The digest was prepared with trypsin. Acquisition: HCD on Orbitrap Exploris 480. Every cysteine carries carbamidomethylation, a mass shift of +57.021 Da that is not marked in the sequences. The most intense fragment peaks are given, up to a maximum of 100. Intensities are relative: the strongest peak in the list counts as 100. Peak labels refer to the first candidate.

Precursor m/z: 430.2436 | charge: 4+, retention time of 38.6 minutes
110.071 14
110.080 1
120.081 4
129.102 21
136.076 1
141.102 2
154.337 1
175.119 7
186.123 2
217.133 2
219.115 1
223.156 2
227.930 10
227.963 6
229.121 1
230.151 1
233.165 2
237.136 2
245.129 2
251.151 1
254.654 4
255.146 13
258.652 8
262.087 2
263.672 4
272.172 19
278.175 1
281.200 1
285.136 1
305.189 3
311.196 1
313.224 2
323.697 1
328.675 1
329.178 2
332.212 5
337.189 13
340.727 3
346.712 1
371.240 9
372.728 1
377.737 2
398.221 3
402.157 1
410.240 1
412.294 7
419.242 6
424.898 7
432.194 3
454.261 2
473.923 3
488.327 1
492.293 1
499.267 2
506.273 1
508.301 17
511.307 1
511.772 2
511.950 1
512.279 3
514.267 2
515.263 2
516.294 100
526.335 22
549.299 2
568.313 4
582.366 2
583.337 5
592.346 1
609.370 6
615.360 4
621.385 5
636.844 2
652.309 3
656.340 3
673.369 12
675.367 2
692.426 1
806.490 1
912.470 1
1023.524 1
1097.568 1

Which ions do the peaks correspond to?
Imm-H: 110.07
Imm-F: 120.08
b3-H2O²⁺: 141.10
y1: 175.12
b2: 186.12
y4²⁺: 254.65
y2-NH3: 255.15
y2: 272.17
b3-H2O: 281.20
y5²⁺: 311.20
y6²⁺: 346.71
y3: 371.24
IFH internal: 398.22
y11³⁺: 424.90
y8²⁺: 454.26
y12³⁺: 473.92
y4: 508.30
IFHI internal: 511.31
y9²⁺: 511.77
b10²⁺: 549.30
y10²⁺: 568.31
b5: 583.34
y5: 621.39
y11²⁺: 636.84
y6: 692.43
b10: 1097.57

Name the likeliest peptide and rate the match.
GKIFHIDTNALHVPR - 99%
Probable co-eluting peptide: KLAVNM[Oxidation]VPFPR (3+), giving b3 313.22, b4 412.29, y3 419.24, y4 516.29, b5 526.34, y5 615.36, b6 673.37